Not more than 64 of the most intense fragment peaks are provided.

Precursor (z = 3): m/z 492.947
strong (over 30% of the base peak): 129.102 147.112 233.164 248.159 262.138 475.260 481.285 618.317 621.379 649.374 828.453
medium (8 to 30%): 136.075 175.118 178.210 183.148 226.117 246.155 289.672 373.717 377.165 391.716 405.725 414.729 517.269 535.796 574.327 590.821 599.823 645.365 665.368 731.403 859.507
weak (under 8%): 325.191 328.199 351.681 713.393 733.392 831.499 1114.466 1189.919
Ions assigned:
175.118,y1
246.155,y2
517.269,y5
618.317,y6
731.403,y7
828.453,y8
414.729,y8++
481.285,b5
289.672,b6++
649.374,b7
325.191,b7++
373.717,b8++
859.507,b9
713.393,y7-H2O
405.725,y8-H2O++
621.379,a7
Candidate sequences:
- RGPVAPAPLTAAEAR (confident, 99%)
Modifications: none
Formula: C64H109N21O19
Calculated monoisotopic mass: 1475.8209 Da
Intensity explained: 46%
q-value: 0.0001
Residues whose order the peaks leave open: R1-A5, A11-E13

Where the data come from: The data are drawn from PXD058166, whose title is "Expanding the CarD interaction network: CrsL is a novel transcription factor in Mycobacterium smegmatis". Species sampled: Mycolicibacterium smegmatis. Sample conditions: material: cells; genotype: ApeB-FLAG; treatment: anhydrotetracycline induction; dose: 10 ng/mL anhydrotetracycline; time: stationary phase (24 h); medium: Middlebrook 7H9 with 0.2% glycerol and 0.05% Tween 80; extract: anti-FLAG immunoprecipitation eluate. Peptides were produced with trypsin as the protease. Instrument: Orbitrap Fusion Lumos; fragmentation: HCD.